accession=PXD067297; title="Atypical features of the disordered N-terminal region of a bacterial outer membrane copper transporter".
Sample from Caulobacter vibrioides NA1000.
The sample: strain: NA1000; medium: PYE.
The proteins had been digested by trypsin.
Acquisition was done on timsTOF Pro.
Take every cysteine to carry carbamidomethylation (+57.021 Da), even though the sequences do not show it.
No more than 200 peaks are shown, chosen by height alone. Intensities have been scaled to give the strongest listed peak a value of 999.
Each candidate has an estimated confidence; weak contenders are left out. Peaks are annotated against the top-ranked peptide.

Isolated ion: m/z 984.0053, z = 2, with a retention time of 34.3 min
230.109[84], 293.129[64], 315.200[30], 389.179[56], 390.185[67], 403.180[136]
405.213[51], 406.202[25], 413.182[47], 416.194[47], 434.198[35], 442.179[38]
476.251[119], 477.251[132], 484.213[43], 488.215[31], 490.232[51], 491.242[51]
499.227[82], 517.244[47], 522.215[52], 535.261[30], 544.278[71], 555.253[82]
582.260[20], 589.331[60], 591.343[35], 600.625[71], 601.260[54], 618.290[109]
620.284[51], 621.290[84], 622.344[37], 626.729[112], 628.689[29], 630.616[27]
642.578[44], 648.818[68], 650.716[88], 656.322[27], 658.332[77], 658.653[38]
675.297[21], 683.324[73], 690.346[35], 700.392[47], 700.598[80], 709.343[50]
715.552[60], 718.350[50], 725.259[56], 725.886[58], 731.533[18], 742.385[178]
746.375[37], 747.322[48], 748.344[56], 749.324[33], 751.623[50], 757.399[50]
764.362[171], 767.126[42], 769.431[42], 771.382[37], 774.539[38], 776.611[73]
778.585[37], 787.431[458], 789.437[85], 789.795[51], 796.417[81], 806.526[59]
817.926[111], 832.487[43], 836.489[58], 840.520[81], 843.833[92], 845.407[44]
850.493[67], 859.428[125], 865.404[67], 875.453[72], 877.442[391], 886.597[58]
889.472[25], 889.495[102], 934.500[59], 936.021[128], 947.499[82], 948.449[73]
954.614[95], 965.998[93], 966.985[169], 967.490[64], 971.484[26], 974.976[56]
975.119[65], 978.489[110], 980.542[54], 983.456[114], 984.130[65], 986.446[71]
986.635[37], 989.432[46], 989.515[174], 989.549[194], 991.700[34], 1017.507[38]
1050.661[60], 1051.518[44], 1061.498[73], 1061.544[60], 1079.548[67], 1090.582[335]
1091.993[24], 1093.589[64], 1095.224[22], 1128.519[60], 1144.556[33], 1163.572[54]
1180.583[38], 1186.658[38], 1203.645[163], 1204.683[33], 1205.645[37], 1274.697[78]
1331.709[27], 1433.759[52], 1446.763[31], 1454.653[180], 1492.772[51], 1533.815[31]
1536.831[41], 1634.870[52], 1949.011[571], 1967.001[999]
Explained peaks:
y4: 476.251
y5 +I: 589.331
y7 +PT: 787.431
y9 +TT: 989.515
y10 +T: 1090.582
y11 +I: 1203.645
y12 +A: 1274.697
y13 +G: 1331.709
y15 +TT: 1533.815
y16 +T: 1634.870
y16^2: 817.926
b4: 434.198
b5 +T: 535.261
b8 +TGA: 764.362
b9 +I: 877.442
b10 +T: 978.489
b11 +T: 1079.548
b12 +T: 1180.583
y7-18: 769.431
b4-18: 416.194
b5-18: 517.244
b6-18: 618.290
b8-17: 747.322
b9-18: 859.428
b11-18: 1061.544
b12-17: 1163.572
precursor: 1967.001
Proposed sequence: AFNTTTGAITTTPTISDVR
Probability: 99%
Theoretical neutral mass: 1966.0007 Da
Mass error: -2.4 ppm
Matched intensity: 36%
Bonds covered: 12 of 18
Protein: TonB-dependent outer membrane receptor ChvT (chvT, A0A0H3CCA6)
Protein's organism: Caulobacter vibrioides
Observed mass: 1965.996 Da
Termini: one end was not made by the enzyme
Stretches of unproven order: A1-N3, P13-T14, S16-R19